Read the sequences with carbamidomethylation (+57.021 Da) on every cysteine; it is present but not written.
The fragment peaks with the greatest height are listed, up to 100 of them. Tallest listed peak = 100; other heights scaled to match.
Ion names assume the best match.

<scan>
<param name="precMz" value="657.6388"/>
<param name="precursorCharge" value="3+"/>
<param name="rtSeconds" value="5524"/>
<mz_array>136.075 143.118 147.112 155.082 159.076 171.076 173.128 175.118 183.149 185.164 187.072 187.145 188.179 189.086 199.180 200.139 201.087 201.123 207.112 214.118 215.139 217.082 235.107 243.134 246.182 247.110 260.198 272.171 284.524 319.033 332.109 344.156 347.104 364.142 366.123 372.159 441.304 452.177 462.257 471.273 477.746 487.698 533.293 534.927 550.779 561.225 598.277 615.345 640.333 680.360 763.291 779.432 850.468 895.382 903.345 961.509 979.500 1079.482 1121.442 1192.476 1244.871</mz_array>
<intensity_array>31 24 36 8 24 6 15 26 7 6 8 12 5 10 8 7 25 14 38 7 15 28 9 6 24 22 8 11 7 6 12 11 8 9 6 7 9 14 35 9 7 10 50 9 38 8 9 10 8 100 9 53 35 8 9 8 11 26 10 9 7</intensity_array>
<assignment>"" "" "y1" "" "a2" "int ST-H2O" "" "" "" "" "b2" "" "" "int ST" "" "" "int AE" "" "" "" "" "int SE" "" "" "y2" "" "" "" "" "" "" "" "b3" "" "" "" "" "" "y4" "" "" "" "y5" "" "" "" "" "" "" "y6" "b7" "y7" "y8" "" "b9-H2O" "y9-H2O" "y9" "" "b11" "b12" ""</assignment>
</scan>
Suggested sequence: AN(+0.98)CIDSTASAEAVFASEVK 0.99
Theoretical neutral mass: 1969.8939 Da
Share of listed intensity explained: 49%
Protein: rRNA 2'-O-methyltransferase fibrillarin (FBL, P22087)
Location: 266-284
Precursor neutral mass: 1969.895 Da
Residues the ladder does not order: A1-N2, I4-T7, A8-A10, S16-E17

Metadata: Organism of origin: Homo sapiens. Experimental condition: material: erythroid cells differentiated from umbilical cord blood; fraction: SCX fraction 2; method: label-free, Q Exactive. Protease used: trypsin. Ions fragmented via HCD.